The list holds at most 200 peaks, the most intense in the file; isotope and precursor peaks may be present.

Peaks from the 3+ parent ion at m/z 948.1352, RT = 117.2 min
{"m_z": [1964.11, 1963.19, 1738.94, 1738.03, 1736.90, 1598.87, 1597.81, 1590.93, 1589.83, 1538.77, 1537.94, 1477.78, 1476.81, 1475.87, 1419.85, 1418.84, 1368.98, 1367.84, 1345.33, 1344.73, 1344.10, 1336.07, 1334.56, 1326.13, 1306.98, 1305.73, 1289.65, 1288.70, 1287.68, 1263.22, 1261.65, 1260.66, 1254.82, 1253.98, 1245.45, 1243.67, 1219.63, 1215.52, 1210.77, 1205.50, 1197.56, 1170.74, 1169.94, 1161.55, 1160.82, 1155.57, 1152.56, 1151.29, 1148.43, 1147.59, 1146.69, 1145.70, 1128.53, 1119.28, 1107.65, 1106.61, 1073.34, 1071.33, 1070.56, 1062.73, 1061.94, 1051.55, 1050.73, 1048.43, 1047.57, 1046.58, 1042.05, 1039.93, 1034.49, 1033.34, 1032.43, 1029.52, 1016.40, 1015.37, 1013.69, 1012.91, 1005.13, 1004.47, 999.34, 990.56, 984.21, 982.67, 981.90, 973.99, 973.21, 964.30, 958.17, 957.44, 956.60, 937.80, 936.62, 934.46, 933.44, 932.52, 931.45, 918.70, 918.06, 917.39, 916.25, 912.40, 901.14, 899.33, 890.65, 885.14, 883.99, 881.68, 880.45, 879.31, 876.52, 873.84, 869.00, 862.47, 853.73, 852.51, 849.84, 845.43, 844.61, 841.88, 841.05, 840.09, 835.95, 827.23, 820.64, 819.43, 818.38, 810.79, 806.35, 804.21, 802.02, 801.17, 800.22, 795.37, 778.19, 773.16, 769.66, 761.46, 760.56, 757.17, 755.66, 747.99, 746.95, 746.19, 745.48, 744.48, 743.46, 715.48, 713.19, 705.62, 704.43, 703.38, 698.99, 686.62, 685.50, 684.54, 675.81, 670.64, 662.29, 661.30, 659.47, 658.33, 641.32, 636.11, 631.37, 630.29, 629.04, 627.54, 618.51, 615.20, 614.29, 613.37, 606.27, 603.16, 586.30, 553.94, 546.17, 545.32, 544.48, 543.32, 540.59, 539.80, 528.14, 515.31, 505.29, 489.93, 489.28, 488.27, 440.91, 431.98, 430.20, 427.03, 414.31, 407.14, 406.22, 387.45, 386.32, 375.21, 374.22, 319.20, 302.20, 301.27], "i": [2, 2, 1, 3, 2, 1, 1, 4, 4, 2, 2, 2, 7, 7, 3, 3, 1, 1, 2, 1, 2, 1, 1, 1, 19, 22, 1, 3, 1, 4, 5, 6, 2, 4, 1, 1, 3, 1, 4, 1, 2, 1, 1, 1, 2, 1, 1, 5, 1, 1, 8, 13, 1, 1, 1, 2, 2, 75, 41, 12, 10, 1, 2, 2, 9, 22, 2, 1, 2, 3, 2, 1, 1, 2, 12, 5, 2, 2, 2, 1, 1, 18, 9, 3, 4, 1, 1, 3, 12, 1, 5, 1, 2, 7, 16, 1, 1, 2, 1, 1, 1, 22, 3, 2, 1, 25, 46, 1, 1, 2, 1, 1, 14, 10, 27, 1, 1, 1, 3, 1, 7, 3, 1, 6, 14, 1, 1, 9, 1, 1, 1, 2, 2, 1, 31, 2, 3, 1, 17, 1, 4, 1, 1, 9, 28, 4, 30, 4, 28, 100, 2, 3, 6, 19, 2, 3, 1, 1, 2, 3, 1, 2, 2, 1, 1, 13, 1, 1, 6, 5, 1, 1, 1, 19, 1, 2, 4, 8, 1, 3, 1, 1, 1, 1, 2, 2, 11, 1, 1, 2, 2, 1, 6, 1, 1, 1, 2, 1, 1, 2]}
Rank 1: (+229.16)-AIEAEHPEFNGLC(+57.02)VDLDPTVSGSR [99%]
PTMs: a TMT 6/10/11-plex tag on the N-terminus and carbamidomethylation on C13
Elemental formula: C119[13C]4H193N32[15N]O42S
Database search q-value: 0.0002
Source protein: Narbonolide/10-deoxymethynolide synthase PikA1 (PAPYR_8948, A0ABQ8U9J5)
Residues whose order the peaks leave open: P7-E8, P18-V20, S21-R24
Identified fragments:
301.27	b1
406.22	y4
407.14	y4 M+1
414.31	b2
440.91	b6++
488.27	y5-NH3
543.32	b3
544.48	b3 M+1
553.94	b8++
614.29	b4
615.20	b4 M+1
627.54	b9++
684.54	b10++
703.38	y7
704.43	y7 M+1
713.19	b11++
715.48	a5
743.46	b5
744.48	b5 M+1
760.56	b12-H2O++
769.66	b12++
795.37	y15++
818.38	y8
819.43	y8 M+1
849.84	b13++
852.51	a6
880.45	b6
899.33	b14++
931.45	y9
932.52	y9 M+1
956.60	b15++
981.90	y18++
1046.58	y10
1047.57	y10 M+1
1050.73	y19++
1061.94	b17-H2O++ or b17-NH3++
1070.56	b17++
1106.61	b8
1107.65	b8 M+1
1145.70	y11
1146.69	y11 M+1
1305.73	y12
1418.84	y13
1419.85	y13 M+1
1475.87	y14
1476.81	y14 M+1
1537.94	b12
1538.77	b12 M+1
1589.83	y15
1590.93	y15 M+1
1736.90	y16

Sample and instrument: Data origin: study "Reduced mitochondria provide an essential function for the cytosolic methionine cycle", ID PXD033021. Source species: Paratrimastix pyriformis. Conditions of this sample: material: cells; tmt channels: differential centrifugation subcellular fractions (LOPIT). The digestion used trypsin. Fragmentation: CID; instrument: Orbitrap Fusion. Fragments were measured at unit resolution, so match them within 0.5 m/z.